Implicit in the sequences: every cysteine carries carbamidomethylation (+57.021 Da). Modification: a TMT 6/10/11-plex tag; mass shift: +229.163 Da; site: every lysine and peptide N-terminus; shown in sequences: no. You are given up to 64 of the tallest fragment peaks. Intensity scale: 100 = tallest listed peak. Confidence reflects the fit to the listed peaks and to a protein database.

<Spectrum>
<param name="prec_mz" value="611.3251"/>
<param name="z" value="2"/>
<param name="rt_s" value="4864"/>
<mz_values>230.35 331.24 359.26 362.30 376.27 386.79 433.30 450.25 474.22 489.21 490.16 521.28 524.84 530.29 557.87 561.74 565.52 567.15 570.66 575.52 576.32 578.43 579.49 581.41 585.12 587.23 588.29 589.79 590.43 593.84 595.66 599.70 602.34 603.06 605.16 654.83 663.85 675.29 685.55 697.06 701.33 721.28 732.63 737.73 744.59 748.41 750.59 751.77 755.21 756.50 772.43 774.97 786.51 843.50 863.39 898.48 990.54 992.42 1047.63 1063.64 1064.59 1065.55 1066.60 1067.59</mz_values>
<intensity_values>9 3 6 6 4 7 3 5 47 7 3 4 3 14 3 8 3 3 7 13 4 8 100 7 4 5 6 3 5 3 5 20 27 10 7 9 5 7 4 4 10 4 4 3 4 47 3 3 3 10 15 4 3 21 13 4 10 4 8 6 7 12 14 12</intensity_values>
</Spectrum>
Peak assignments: y4 = 450.25 | y5 = 521.28 | y7 = 748.41 | y8 = 863.39 | b1 = 359.26 | b2 = 474.22 | b4 = 701.33 | b5 = 772.43 | b6 = 843.50 | b7 = 990.54 | b8 = 1047.63 | y4-NH3 = 433.30 | a1 = 331.24 | prec-H2O^2+ = 602.34
ID: EDLNAAFGR, 99%
Mods: only the fixed ones | Chemical formula: C50[13C]4H85N14[15N]O17 | Bond coverage: 7 of 8 | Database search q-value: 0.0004 | Protein: Nucleolin S homeolog (PAPYR_8034, A0ABQ8UBH7) | Order not fixed by the main ion series: L3-N4

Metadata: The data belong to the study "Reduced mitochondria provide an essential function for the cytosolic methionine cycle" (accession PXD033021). The specimen is from Paratrimastix pyriformis. Sample details: material: cells; tmt channels: differential centrifugation subcellular fractions (LOPIT). The enzyme used for digestion was trypsin. MS/MS on Orbitrap Fusion, fragmentation by CID. The fragment scans are low resolution (about ±0.5 m/z).